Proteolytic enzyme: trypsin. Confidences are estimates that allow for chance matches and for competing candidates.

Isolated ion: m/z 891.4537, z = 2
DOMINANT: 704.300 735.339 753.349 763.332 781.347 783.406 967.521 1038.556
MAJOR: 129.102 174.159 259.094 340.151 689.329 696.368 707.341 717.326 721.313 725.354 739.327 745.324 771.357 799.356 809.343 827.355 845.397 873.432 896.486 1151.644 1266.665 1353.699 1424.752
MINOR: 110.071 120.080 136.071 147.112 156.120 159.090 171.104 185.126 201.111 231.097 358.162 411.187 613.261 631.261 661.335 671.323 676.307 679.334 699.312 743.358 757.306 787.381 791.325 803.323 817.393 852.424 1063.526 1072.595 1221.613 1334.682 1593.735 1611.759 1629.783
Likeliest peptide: EEVASDIAALSSYGTIR, probability 99%
PTMs: none | Share of listed intensity explained: 32% | Cleavage: one end was not made by the enzyme | Order taken from the database: S12-R17
Peaks accounted for: a2 231.097, b2 259.094, b3-H2O 340.151, b3 358.162, b4-H2O 411.187, b6 631.261, y6-NH3 679.334, y6 696.368, y7 783.406, y8 896.486, y9 967.521, y10 1038.556, y11 1151.644, y12 1266.665, y13 1353.699, y14 1424.752